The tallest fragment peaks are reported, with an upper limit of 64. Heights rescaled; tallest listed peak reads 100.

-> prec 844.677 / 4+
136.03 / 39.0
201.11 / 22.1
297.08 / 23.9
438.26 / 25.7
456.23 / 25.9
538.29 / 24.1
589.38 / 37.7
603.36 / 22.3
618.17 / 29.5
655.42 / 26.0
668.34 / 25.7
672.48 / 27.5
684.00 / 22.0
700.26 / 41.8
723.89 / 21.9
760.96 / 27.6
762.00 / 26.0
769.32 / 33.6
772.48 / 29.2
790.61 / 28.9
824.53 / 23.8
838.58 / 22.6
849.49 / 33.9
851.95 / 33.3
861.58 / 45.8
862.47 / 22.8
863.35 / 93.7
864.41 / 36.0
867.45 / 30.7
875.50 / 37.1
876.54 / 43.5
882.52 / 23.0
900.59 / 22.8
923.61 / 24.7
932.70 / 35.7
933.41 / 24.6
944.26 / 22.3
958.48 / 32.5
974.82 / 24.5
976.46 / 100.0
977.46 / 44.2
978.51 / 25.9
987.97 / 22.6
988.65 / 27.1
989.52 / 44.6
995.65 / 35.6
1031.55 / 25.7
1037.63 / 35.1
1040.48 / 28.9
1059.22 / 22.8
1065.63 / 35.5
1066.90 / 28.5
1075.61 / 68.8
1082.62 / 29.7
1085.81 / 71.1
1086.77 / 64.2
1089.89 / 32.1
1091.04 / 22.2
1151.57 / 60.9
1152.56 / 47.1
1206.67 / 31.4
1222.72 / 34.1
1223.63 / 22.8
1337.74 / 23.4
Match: SHGSESDYIVMPNILVLGAAVMMENKPMTLK
Estimated confidence: 90%
Chemical formula: C147H243N37O45S4
Matched intensity: 39%
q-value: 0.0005
Precursor neutral mass: 3374.679 Da
Peak assignments: immonium Y (136.03); b10(2+) (538.29); y5 (589.38); b7 (700.26); y14(2+) (760.96); y23(3+) (838.58); b8 (863.35); b8 13C (864.41); y16(2+) (867.45); y17(2+) (923.61); b9-H2O (958.48); b9 (976.46); b9 13C (977.46); b10 (1075.61); y20(2+) (1085.81); y21(2+) (1151.57); b11 (1206.67); y10 (1222.72); y10 13C (1223.63)

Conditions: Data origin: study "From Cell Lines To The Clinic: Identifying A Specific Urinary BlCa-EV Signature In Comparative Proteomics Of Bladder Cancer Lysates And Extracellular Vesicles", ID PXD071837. Organism: Homo sapiens. The proteins underwent trypsin digestion. Instrument = Orbitrap Eclipse; fragmentation = HCD. MS2 resolution: low (0.5 m/z tolerance).